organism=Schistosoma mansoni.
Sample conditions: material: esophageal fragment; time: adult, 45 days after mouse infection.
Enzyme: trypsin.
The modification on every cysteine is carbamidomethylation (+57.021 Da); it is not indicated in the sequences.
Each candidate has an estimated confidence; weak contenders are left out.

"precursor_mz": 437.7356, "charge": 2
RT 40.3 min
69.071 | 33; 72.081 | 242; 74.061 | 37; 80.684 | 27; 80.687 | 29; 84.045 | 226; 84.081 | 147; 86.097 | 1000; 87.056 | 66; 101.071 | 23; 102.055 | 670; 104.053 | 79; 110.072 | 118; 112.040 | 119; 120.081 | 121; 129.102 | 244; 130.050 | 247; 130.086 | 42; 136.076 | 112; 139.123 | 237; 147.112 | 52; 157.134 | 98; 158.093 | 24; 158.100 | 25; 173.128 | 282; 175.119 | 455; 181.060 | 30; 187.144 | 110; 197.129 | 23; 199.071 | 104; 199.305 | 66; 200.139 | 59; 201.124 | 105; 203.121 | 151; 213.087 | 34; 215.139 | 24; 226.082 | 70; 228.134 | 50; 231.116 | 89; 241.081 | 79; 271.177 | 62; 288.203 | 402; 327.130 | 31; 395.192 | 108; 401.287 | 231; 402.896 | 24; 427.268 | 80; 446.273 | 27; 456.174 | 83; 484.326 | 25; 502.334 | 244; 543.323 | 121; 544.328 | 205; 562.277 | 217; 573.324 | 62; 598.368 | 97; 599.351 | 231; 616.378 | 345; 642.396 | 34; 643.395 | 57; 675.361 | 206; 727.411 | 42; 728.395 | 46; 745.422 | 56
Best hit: (+42.01)-SENTLIR, almost certain, 99%
Modifications: acetylation on the N-terminus
Formula: C36H63N11O14
Monoisotopic mass: 873.4556 Da
Intensity explained: 55%
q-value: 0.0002
From protein: 40S ribosomal protein S24 (G4VLN8)
Taxon: Schistosoma mansoni
Annotation: 175.119 y(1) +R, 288.203 y(2) +I, 401.287 y(3) +L, 502.334 y(4) +T, 616.378 y(5) +N, 745.422 y(6) +E, 130.050 b(1) +(+42.01)-S, 158.093 y(1)-NH3, 271.177 y(2)-NH3, 484.326 y(4)-H2O, 598.368 y(5)-H2O, 599.351 y(5)-NH3, 727.411 y(6)-H2O, 728.395 y(6)-NH3, 241.081 b(2)-H2O, 456.174 b(4)-H2O, 102.055 a(1), 187.144 internal TL-CO, 197.129 internal TL-H2O, 215.139 internal TL, 74.061 imm T, 84.045 imm E-H2O, 86.097 imm L/I, 87.056 imm N